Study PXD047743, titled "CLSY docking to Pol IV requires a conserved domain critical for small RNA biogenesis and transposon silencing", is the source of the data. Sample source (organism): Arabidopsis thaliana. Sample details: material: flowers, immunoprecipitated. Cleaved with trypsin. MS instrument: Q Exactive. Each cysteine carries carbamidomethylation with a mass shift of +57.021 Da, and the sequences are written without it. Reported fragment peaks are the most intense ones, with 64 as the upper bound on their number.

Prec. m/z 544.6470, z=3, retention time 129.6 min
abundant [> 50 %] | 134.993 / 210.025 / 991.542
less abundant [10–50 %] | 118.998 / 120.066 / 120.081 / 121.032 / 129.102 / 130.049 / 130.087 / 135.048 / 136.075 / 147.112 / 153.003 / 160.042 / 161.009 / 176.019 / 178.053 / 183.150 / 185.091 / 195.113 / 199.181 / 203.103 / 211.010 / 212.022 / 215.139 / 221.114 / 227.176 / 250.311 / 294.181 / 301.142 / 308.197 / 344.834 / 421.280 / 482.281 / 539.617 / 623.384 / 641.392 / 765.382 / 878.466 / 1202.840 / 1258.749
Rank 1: ILGTKSDYLPPILTT - very likely, 90%
Modified residues: none
Mass error: +0.6 ppm
Share of listed intensity explained: 35%
Bond coverage: 5 of 14
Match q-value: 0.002
Measured neutral mass: 1630.919 Da
Ions assigned:
b9 991.542
y1 120.066
b8 878.466
a2 199.181
y2 221.114
y2-H2O 203.103
internal LPP 308.197
Imm-Y 136.075
internal LPPI 421.280
y6-H2O 623.384
y6 641.392
b2 227.176